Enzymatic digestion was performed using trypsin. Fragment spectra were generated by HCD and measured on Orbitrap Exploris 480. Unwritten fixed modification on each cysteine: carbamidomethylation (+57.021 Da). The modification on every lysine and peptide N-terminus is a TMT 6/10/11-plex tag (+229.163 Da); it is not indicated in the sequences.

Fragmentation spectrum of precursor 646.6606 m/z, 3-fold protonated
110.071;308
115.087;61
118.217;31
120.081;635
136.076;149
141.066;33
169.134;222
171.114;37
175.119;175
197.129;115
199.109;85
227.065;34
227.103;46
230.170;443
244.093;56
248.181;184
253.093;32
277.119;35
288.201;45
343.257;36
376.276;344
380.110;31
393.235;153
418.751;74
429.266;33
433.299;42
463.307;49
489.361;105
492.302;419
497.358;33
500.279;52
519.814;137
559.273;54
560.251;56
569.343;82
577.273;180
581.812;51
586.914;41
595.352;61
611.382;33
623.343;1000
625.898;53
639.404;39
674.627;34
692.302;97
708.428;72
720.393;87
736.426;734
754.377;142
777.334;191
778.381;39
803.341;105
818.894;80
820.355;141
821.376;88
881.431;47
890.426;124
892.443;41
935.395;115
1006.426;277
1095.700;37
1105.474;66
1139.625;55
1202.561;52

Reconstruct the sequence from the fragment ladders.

Neutral precursor mass: 1936.960 Da, from m/z 646.6606 at charge 3+.

The y series goes from the C-terminus, and its starting value is water plus a proton (19.018):
y1 175.119: +156.101 = R
y2 288.201: +113.082 = L/I
y4 577.273: +289.072 = a mass that would fit C(+57.02) + E
y5 692.302: +115.029 = D
y6 820.355: +128.053 = Q
y7 935.395: +115.040 = D
y8 1006.426: +71.031 = A
y10 1202.561: +196.135 = a mass that would fit P + V
Remainder from the last y ion to MH+: 735.41 = a stretch that the mass alone does not identify

b-ion ladder, read starting at the N-terminus, from a single proton (1.007):
b1 393.235: +392.228 = Y with the terminal +229.16
b2 492.302: +99.067 = V
b3 623.343: +131.041 = M
b4 736.426: +113.083 = L/I

These steps get as far as YVML[gap 196.135]ADQD[gap 289.072]LR, leaving the gaps open. Leu and Ile weigh the same, so both are written L.

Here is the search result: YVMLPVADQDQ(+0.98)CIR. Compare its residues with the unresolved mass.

196.135 Da is PV, whose residues add up to 196.121.
289.072 Da is Q(+0.98)C(+57.02), whose residues add up to 289.073.
Its calculated mass is 1936.959 Da, and the precursor gives 1936.960.

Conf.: 0.98
Fragment assignments: 136.076 is imm Y, 169.134 is internal PV-CO, 171.114 is internal VA, 175.119 is y1, 197.129 is internal PV, 230.170 is cleaved tag, 244.093 is internal DQ, 288.201 is y2, 393.235 is b1, 492.302 is b2, 560.251 is y4-NH3, 577.273 is y4, 595.352 is a3, 623.343 is b3, 692.302 is y5, 708.428 is a4, 736.426 is b4, 803.341 is y6-NH3, 820.355 is y6, 935.395 is y7, 1006.426 is y8, 1202.561 is y10